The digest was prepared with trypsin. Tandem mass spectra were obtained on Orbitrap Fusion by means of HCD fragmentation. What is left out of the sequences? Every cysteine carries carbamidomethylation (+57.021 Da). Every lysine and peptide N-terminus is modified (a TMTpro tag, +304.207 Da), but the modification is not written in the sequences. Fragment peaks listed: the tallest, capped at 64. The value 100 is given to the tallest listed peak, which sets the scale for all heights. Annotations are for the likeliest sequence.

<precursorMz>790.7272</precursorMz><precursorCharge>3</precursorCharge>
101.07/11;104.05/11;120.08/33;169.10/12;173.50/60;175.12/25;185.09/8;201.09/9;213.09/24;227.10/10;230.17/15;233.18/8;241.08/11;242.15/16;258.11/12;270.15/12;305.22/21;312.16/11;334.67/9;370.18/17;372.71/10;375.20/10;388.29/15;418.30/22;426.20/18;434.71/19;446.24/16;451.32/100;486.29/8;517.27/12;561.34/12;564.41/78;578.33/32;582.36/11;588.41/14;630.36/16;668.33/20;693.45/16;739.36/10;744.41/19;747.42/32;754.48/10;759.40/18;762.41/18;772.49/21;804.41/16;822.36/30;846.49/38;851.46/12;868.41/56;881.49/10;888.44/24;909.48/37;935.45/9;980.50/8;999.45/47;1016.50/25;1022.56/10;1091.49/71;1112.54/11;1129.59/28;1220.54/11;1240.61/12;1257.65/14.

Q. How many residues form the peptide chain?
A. 18 amino acid residues.

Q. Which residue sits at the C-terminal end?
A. R (arginine).

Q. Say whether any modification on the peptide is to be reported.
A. No reportable modification.

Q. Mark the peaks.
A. 101.07: immonium Q | 120.08: immonium F | 175.12: y1 | 270.15: PAT internal | 305.22: intact tag | 418.30: b1 | 426.20: QEPA internal | 578.33: b2 | 744.41: b4-H2O | 762.41: b4 | 822.36: y7 | 881.49: a5 | 909.48: b5 | 1022.56: b6 | 1091.49: y10 | 1220.54: y11

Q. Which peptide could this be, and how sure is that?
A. LCPSFLQEPATPCAFGDR [98%]

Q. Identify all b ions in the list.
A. b1, b2, b4, b5 and b6.

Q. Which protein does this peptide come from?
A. tRNA-dihydrouridine(47) synthase [NAD(P)(+)]-like (Dus3l, Q91XI1), residues 112 to 129.

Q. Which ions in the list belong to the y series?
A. y1, y7, y10 and y11.

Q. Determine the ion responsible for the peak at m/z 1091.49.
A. m/z: 1091.49 | Ion: y10 | Description: the last 10 residues (PATPCAFGDR), charge 1+